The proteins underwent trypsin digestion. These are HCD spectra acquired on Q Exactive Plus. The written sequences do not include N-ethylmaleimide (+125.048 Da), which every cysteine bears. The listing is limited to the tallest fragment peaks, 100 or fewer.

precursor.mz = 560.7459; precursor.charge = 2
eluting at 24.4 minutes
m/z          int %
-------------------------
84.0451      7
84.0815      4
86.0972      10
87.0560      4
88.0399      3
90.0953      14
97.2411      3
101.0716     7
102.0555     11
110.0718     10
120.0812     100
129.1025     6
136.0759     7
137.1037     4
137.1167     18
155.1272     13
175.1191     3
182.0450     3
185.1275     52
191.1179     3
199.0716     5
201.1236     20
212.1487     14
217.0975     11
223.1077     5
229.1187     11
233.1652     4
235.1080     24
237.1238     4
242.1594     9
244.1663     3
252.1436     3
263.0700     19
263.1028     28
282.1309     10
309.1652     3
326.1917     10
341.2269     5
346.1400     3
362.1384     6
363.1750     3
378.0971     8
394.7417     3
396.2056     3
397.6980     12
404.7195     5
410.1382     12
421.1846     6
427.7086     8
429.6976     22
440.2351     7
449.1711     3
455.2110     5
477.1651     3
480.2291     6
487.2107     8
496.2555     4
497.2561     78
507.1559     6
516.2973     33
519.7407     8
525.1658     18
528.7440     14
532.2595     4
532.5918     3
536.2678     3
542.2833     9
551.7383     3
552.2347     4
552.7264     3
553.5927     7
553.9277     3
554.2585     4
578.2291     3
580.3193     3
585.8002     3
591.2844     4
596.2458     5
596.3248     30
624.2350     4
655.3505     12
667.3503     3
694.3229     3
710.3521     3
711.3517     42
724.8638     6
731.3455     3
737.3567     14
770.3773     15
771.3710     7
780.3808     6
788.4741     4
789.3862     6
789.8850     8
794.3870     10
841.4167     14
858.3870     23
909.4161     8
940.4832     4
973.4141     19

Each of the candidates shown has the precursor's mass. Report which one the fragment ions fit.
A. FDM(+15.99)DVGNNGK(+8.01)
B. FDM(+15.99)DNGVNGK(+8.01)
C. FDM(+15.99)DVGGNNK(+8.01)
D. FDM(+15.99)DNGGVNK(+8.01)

Select A (FDM(+15.99)DVGNNGK(+8.01)).

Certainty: 99%
Peak labels:
- y1, 155.13
- y2, 212.15
- y3, 326.19
- y4, 440.24
- y5, 497.26
- y6, 596.32
- y7, 711.35
- y8, 858.39
- y8++, 429.70
- y9, 973.41
- y9++, 487.21
- b2, 263.10
- b3, 410.14
- b4, 525.17
- b5, 624.24
- y1-H2O, 137.12
- y3-NH3, 309.17
- y5-NH3, 480.23
- y7-NH3, 694.32
- y8-CH4SO, 794.39
- y8-CH4SO++, 397.70
- y8-NH3++, 421.18
- y9-CH4SO, 909.42
- y9-CH4SO++, 455.21
- b3-CH4SO, 346.14
- b4-H2O, 507.16
- a2, 235.11
- prec-CH4SO++, 528.74
- prec-H2O++, 551.74
- prec-NH3++, 552.23
- internal DM(+15.99), 263.07
- internal M(+15.99)DV, 362.14
- internal DM(+15.99)D, 378.10
- internal DM(+15.99)DV, 477.17
- immonium N, 87.06
- immonium D, 88.04
- immonium F, 120.08